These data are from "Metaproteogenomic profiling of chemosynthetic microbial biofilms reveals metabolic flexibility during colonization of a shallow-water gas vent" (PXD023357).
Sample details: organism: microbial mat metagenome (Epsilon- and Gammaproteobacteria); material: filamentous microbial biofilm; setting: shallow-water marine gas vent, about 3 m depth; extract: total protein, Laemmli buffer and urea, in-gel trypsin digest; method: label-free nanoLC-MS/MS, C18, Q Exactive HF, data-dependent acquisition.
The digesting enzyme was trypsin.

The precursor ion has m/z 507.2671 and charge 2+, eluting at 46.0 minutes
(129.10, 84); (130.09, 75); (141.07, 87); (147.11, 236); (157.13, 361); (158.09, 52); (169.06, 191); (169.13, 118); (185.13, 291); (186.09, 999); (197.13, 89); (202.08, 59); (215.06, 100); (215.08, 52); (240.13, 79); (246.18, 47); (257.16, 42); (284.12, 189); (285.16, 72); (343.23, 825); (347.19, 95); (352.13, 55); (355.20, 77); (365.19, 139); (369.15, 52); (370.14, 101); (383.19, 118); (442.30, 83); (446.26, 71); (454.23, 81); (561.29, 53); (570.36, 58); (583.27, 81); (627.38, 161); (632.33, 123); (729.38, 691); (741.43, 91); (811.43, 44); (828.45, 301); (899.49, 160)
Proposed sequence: ANVPADVAEK 99%
PTMs: none; Molecular formula: C43H72N12O16; Matched intensity: 54%; Observed mass: 1012.520 Da
Explained peaks: [(129.10, "y1-H2O"), (130.09, "y1-NH3"), (147.11, "y1"), (158.09, "a2"), (169.06, "b2-NH3"), (169.13, "int VP-CO"), (186.09, "b2"), (197.13, "int VP"), (257.16, "a3"), (284.12, "int PAD"), (285.16, "b3"), (347.19, "y3"), (365.19, "y7++"), (383.19, "int VPAD"), (446.26, "y4"), (454.23, "int PADVA"), (561.29, "y5"), (583.27, "int PADVAE"), (632.33, "y6"), (729.38, "y7")]
Apparently also in the isolation window: IASNGGAVPVK (2+, m/z 506.79): b2 185.13, y2 246.18, y3 343.23, y4 442.30, y6 570.36, y7 627.38, y8 741.43, y9 828.45, y10 899.49